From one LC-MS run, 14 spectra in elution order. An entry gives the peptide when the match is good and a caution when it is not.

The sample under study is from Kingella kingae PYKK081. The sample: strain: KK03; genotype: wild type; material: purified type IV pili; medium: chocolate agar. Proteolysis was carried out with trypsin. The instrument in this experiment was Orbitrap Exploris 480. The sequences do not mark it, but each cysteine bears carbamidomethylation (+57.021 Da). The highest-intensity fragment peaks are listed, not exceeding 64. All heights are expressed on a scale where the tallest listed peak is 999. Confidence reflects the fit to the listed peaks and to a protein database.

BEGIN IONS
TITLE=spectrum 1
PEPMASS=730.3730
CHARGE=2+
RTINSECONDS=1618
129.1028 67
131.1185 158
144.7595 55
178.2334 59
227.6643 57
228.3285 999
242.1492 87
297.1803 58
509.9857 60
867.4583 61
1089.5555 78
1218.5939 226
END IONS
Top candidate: LQEDANNIESAKK
Reliability: possible
Precursor neutral mass: 1458.731 Da
Annotated peaks: 1218.5939 = y11; 242.1492 = b2; 1089.5555 = y10; 129.1028 = y1-H2O

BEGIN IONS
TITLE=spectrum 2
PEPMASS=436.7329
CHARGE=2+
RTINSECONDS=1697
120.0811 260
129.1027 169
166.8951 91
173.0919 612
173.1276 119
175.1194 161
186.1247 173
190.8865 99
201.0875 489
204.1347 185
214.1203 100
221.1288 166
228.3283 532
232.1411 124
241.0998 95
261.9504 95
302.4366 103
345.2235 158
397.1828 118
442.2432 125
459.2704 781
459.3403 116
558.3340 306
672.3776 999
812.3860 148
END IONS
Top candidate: AENVNLGR
Reliability: confident
Elemental formula: C35H61N13O13
Error: +0.1 ppm
Matched intensity: 64%
Protein's organism: Kingella kingae
Precursor neutral mass: 871.451 Da
Annotated peaks: 672.3776 = y6; 459.2704 = y4; 173.0919 = a2; 201.0875 = b2; 558.3340 = y5; 186.1247 = internal NV-CO; 175.1194 = y1; 345.2235 = y3; 442.2432 = y4-NH3; 232.1411 = y2; 214.1203 = internal NV

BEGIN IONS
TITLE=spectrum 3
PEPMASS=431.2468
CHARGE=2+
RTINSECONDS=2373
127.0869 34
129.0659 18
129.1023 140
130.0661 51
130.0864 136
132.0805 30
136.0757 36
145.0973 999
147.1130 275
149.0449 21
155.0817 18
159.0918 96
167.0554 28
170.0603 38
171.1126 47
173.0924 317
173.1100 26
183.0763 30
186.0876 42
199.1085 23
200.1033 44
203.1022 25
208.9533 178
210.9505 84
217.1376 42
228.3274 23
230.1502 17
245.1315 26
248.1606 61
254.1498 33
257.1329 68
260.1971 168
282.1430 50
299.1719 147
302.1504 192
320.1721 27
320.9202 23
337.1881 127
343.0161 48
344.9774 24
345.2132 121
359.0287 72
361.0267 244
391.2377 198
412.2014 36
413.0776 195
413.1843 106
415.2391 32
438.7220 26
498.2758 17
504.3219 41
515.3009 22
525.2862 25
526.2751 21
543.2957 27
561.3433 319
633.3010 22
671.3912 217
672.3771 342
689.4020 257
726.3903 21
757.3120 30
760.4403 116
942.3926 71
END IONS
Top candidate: TAQGIMIK
Reliability: confident
Elemental formula: C37H68N10O11S
Error: +0.1 ppm
Matched intensity: 58%
Precursor neutral mass: 860.479 Da
Annotated peaks: 145.0973 = a2; 672.3771 = y6-NH3; 561.3433 = y5; 173.0924 = b2; 147.1130 = y1; 689.4020 = y6; 391.2377 = y3; 260.1971 = y2; 299.1719 = internal QGI; 129.1023 = y1-H2O; 130.0864 = y1-NH3; 760.4403 = y7; 171.1126 = internal GI; 200.1033 = internal AQ; 217.1376 = internal IM-CO; 186.0876 = internal QG; 504.3219 = y4; 415.2391 = internal GIMI; 245.1315 = internal IM; 155.0817 = b2-H2O

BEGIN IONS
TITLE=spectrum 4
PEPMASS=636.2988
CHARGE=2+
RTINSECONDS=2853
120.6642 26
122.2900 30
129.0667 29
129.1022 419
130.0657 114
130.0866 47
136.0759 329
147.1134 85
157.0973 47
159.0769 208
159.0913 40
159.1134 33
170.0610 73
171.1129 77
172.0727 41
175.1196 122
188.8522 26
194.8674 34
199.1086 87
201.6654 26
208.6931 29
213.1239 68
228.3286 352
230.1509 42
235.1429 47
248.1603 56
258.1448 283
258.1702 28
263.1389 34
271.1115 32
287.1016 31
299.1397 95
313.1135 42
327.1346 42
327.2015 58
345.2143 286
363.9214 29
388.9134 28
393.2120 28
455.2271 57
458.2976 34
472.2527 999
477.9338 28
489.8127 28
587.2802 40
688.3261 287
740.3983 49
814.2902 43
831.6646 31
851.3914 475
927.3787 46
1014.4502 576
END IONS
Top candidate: TGVYYTDPAER
Reliability: confident
Elemental formula: C56H82N14O20
Error: +0.1 ppm
Matched intensity: 66%
Protein's organism: Kingella kingae
Precursor neutral mass: 1270.583 Da
Annotated peaks: 472.2527 = y4; 1014.4502 = y8; 851.3914 = y7; 129.1022 = internal GV-CO; 136.0759 = immonium Y; 688.3261 = y6; 258.1448 = b3; 159.0769 = b2; 175.1196 = y1; 299.1397 = internal YY-CO; 455.2271 = y4-NH3; 157.0973 = internal GV; 235.1429 = internal VY-CO; 230.1509 = a3; 327.1346 = internal YY; 587.2802 = y5; 263.1389 = internal VY

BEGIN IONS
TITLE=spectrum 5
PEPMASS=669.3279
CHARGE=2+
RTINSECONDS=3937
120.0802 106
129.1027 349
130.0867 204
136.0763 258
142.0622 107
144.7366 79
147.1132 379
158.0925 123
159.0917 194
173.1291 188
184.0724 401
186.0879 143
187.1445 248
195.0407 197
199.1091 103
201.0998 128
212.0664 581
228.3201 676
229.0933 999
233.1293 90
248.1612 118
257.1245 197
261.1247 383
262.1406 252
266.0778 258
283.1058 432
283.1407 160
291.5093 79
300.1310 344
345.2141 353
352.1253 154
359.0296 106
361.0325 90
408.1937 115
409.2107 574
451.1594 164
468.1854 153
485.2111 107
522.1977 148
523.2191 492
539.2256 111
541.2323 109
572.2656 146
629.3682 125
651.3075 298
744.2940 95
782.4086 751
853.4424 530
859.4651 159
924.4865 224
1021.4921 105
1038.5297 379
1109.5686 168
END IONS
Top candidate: NNANAALPYFDK
Reliability: confident
Elemental formula: C60H88N16O19
Error: +0.1 ppm
Matched intensity: 67%
Protein's organism: Kingella kingae
Precursor neutral mass: 1336.641 Da
Annotated peaks: 229.0933 = b2; 782.4086 = y6; 212.0664 = b2-NH3; 409.2107 = y3; 853.4424 = y7; 523.2191 = internal PYFD; 283.1058 = b3-NH3; 261.1247 = internal PY; 147.1132 = y1; 1038.5297 = y9; 129.1027 = y1-H2O; 300.1310 = b3; 651.3075 = y5-H2O; 136.0763 = immonium Y; 262.1406 = y2; 924.4865 = y8; 130.0867 = y1-NH3; 257.1245 = internal ANA; 1109.5686 = y10; 468.1854 = b5-NH3; 186.0879 = internal NA; 201.0998 = a2; 158.0925 = internal NA-CO; 408.1937 = internal PYF; 539.2256 = b6-NH3; 485.2111 = b5; 120.0802 = immonium F; 1021.4921 = y9-NH3; 233.1293 = internal PY-CO

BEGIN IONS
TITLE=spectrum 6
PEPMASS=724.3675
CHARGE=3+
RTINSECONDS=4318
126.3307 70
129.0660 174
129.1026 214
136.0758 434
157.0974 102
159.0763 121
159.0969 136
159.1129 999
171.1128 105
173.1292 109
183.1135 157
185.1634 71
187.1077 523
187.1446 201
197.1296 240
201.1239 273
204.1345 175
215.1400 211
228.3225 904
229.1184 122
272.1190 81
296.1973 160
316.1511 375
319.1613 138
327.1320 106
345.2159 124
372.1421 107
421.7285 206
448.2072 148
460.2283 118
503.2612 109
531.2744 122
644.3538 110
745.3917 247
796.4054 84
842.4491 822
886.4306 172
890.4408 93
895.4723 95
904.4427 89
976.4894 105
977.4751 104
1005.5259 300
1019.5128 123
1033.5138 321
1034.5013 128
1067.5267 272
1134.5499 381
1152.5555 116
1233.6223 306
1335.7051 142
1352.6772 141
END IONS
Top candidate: VLPHDYAVDGVYPTLANNGR
Reliability: probable
Elemental formula: C97H147N27O30
Error: -0.0 ppm
Matched intensity: 27%
Protein's organism: Kingella kingae
Precursor neutral mass: 2170.081 Da
Annotated peaks: 842.4491 = y8; 136.0758 = immonium Y; 1005.5259 = y9; 1067.5267 = b10; 745.3917 = y7; 421.7285 = y8++; 531.2744 = y5; 460.2283 = y4; 644.3538 = y6; 503.2612 = y9++; 895.4723 = b8; 904.4427 = b17-H2O++; 796.4054 = b7; 185.1634 = a2

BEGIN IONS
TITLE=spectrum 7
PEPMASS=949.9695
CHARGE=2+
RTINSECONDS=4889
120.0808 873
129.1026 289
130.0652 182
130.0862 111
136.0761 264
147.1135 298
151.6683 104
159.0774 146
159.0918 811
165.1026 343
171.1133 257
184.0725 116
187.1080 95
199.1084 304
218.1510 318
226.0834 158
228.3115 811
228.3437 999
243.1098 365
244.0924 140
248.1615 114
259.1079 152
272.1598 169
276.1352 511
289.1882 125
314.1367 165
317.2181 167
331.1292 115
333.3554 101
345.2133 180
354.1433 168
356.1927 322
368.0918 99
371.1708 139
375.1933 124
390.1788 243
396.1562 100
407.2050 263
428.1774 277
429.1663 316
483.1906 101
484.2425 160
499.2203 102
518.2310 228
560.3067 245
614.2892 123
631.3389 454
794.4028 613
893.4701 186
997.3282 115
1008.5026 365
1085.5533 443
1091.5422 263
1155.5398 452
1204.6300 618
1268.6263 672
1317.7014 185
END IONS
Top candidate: FQNQLLM[Oxidation]DVYAQDVAK
Reliability: confident
Elemental formula: C84H131N21O27S
Error: +0.0 ppm
Matched intensity: 50%
Protein's organism: Kingella kingae
Precursor neutral mass: 1897.924 Da
Annotated peaks: 120.0808 = immonium F; 1268.6263 = y11; 1204.6300 = y11-CH4SO; 794.4028 = y7; 276.1352 = b2; 631.3389 = y6; 1155.5398 = y10; 1008.5026 = y9; 356.1927 = internal NQL; 218.1510 = y2; 147.1135 = y1; 129.1026 = y1-H2O; 136.0761 = immonium Y; 1091.5422 = y10-CH4SO; 560.3067 = y5; 390.1788 = b3; 518.2310 = b4; 893.4701 = y8; 1317.7014 = y12-CH4SO; 317.2181 = y3; 259.1079 = b2-NH3; 371.1708 = internal QNQ; 614.2892 = b5-NH3; 130.0862 = y1-NH3

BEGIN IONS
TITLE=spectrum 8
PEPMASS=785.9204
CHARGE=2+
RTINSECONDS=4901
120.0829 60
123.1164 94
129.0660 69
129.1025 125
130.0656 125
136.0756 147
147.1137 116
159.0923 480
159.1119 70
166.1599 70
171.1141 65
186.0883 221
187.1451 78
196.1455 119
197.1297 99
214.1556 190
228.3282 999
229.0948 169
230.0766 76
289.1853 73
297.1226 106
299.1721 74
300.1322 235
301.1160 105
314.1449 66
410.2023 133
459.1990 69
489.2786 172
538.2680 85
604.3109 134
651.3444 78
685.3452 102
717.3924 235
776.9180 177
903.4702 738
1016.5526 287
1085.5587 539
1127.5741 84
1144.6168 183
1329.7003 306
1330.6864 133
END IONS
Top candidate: QLGQQIWLDNLSR
Reliability: confident
Elemental formula: C69H111N21O21
Error: -0.1 ppm
Matched intensity: 51%
Protein's organism: Kingella kingae
Precursor neutral mass: 1569.826 Da
Annotated peaks: 903.4702 = y7; 159.0923 = immonium W; 1329.7003 = y11; 1016.5526 = y8; 717.3924 = y6; 186.0883 = internal GQ; 214.1556 = a2; 1144.6168 = y9; 776.9180 = precursor-H2O++; 489.2786 = y4; 604.3109 = y5; 410.2023 = b4-NH3; 538.2680 = b5-NH3; 1127.5741 = y9-NH3; 651.3444 = b6-NH3; 230.0766 = internal DN; 299.1721 = b3; 314.1449 = internal GQQ; 171.1141 = internal LG

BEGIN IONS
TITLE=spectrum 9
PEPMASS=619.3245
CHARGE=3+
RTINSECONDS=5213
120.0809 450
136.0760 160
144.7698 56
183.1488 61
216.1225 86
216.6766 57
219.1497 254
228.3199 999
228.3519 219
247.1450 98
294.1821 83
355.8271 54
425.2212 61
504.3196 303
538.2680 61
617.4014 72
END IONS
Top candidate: FVAGYVDSANNTLPIFK
Reliability: probable
Elemental formula: C87H130N20O25
Error: +0.0 ppm
Matched intensity: 48%
Protein's organism: Kingella kingae
Precursor neutral mass: 1854.952 Da
Annotated peaks: 120.0809 = immonium F; 504.3196 = y4; 219.1497 = a2; 136.0760 = immonium Y; 247.1450 = b2; 294.1821 = y2; 617.4014 = y5; 538.2680 = b5

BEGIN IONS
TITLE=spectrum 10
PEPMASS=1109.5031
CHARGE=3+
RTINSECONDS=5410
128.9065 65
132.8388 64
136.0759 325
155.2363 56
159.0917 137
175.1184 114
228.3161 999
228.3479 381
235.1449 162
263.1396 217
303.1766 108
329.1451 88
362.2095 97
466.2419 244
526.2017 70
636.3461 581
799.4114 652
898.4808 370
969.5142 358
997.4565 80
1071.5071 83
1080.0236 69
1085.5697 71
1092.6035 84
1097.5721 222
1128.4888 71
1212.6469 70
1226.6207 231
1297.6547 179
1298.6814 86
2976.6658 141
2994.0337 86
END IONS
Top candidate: YVVAFGTGSDMYASDYNSTAEQAVYGIYQR
Reliability: probable
Elemental formula: C148H212N36O50S
Error: +0.0 ppm
Matched intensity: 62%
Protein's organism: Kingella kingae
Precursor neutral mass: 3325.487 Da
Annotated peaks: 799.4114 = y6; 636.3461 = y5; 898.4808 = y7; 969.5142 = y8; 136.0759 = immonium Y; 466.2419 = y3; 1226.6207 = y10; 1097.5721 = y9; 263.1396 = b2; 1297.6547 = y11; 235.1449 = a2; 175.1184 = y1; 303.1766 = y2; 362.2095 = b3; 329.1451 = internal AEQ; 997.4565 = b10; 1128.4888 = b11

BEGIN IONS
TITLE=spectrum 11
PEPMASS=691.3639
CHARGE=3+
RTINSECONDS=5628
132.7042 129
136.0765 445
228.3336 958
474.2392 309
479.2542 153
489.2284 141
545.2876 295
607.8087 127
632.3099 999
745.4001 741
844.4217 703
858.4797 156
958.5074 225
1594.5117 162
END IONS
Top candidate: YPQLAEAAIADALISAANNR
Reliability: probable
Elemental formula: C90H146N26O30
Error: +0.0 ppm
Matched intensity: 66%
Protein's organism: Kingella kingae
Precursor neutral mass: 2071.070 Da
Annotated peaks: 632.3099 = y6; 745.4001 = y7; 844.4217 = b8; 136.0765 = immonium Y; 474.2392 = y4; 545.2876 = y5; 858.4797 = y8

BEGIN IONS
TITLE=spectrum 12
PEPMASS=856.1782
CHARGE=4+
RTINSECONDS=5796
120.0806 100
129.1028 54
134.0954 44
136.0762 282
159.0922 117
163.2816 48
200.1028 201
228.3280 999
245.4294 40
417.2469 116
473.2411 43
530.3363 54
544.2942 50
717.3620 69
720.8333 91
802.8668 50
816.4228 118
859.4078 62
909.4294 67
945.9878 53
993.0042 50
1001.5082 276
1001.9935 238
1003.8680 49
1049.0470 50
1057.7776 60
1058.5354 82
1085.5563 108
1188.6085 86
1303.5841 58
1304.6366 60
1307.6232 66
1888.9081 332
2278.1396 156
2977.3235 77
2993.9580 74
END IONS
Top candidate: AQAELGFVEAQYILATLYHDGEGTAQDIAQAK
Reliability: probable
Elemental formula: C152H233N39O51
Error: -0.0 ppm
Matched intensity: 47%
Protein's organism: Kingella kingae
Precursor neutral mass: 3420.684 Da
Annotated peaks: 1888.9081 = y18; 136.0762 = immonium Y; 1001.5082 = y19++; 200.1028 = b2; 2278.1396 = y21; 816.4228 = b8; 417.2469 = y4; 120.0806 = immonium F; 720.8333 = y14++; 1188.6085 = y12; 717.3620 = b7; 909.4294 = y17++; 1307.6232 = b12; 530.3363 = y5; 129.1028 = y1-H2O; 1049.0470 = y20-H2O++

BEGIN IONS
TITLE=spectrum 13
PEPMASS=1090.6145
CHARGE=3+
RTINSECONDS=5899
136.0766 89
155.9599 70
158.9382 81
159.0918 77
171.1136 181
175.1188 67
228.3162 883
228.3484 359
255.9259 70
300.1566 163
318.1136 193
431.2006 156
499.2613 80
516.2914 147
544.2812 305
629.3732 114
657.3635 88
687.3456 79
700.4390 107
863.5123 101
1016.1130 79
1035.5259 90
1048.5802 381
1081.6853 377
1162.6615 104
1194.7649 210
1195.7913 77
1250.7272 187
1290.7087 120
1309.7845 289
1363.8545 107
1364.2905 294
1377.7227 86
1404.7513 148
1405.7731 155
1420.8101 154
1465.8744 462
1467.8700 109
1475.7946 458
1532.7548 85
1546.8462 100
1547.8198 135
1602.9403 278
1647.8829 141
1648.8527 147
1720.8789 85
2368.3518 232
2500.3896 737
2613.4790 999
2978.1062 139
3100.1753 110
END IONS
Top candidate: LGEMLLLDQNLSLNLHGVDIPIQAALLISR
Reliability: probable
Elemental formula: C146H249N39O43S
Error: -0.0 ppm
Matched intensity: 47%
Protein's organism: Kingella kingae
Precursor neutral mass: 3268.822 Da
Annotated peaks: 2613.4790 = y24; 2500.3896 = y23; 1465.8744 = y14; 1081.6853 = y10; 544.2812 = b5; 1309.7845 = y12; 1602.9403 = y15; 2368.3518 = y22-NH3; 1194.7649 = y11; 318.1136 = internal GEM; 171.1136 = b2; 300.1566 = b3; 431.2006 = b4; 1290.7087 = b24-H2O++; 629.3732 = a6; 657.3635 = b6; 175.1188 = y1

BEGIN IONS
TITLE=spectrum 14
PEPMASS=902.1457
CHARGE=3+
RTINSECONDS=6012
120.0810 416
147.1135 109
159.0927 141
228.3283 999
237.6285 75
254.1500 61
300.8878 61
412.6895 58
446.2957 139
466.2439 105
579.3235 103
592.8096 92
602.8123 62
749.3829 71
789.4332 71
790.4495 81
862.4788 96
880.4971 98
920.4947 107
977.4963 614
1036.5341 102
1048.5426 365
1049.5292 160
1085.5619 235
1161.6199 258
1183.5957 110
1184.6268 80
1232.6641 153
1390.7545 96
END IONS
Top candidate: TNHILSTLSSFLGTALAGMDLDSLVK
Reliability: probable
Elemental formula: C119H198N30O39S
Error: -0.0 ppm
Matched intensity: 57%
Precursor neutral mass: 2703.415 Da
Annotated peaks: 977.4963 = y9; 120.0810 = immonium F; 1048.5426 = y10; 1161.6199 = y11; 1232.6641 = y12; 446.2957 = y4; 1183.5957 = b11-H2O; 147.1135 = y1; 466.2439 = b4; 579.3235 = b5; 1036.5341 = b10-H2O; 880.4971 = b8; 862.4788 = b8-H2O; 592.8096 = b11-NH3++; 789.4332 = y7; 749.3829 = b7-H2O